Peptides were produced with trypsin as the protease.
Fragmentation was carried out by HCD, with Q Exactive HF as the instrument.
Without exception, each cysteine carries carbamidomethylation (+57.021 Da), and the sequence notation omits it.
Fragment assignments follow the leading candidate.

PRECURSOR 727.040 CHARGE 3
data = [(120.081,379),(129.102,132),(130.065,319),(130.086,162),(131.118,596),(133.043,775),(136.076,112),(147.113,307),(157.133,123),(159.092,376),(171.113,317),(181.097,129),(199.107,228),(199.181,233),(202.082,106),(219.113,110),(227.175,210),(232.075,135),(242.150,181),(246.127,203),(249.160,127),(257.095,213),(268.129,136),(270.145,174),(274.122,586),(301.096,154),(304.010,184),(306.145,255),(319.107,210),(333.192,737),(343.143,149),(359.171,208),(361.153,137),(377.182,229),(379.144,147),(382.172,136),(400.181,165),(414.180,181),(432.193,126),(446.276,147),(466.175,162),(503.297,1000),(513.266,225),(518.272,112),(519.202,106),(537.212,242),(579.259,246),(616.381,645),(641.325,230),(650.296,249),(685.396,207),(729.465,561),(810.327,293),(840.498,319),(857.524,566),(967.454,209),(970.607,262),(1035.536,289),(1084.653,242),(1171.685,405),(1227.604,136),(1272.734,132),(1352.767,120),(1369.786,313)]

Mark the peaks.
y1 +K 147.113, y2 +W 333.192, y3 +L 446.276, y4 +G 503.297, y5 +I 616.381, y6 +I 729.465, y7 +Q 857.524, y8 +L 970.607, y9 +N 1084.653, y10 +S 1171.685, y11 +T 1272.734, y12 +P 1369.786, y12++ 685.396, b2 +LC 274.122, b3 +S 361.153, b4 +A 432.193, b5 +F 579.259, b6 +A 650.296, b7 +C 810.327, y1-H2O 129.102, y1-NH3 130.086, y7-NH3 840.498, y12-NH3 1352.767, b3-H2O 343.143, b4-H2O 414.180, a2 246.127, IG internal 171.113, PT-H2O internal 181.097, PT internal 199.107, II-CO internal 199.181, SN internal 202.082, AF internal 219.113, II internal 227.175, AC internal 232.075, LQ internal 242.150, CSA-H2O internal 301.096, SAF internal 306.145, CSA internal 319.107, SAFA internal 377.182, FAC internal 379.144, PTSN internal 400.181, CSAF internal 466.175, PTSNL internal 513.266, PTSNLQ internal 641.325, immonium F 120.081, immonium C(cam) 133.043, immonium W 159.092

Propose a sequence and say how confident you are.
LCSAFACPTSNLQIIGLWK
Certainty: 99%

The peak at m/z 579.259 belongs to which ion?
Ion b5 is the peak at m/z 579.259: the first 5 residues (LCSAF), charge 1+.

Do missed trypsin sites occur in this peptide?
No missed cleavages.

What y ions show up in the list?
y1, y2, y3, y4, y5, y6, y7, y8, y9, y10, y11 and y12.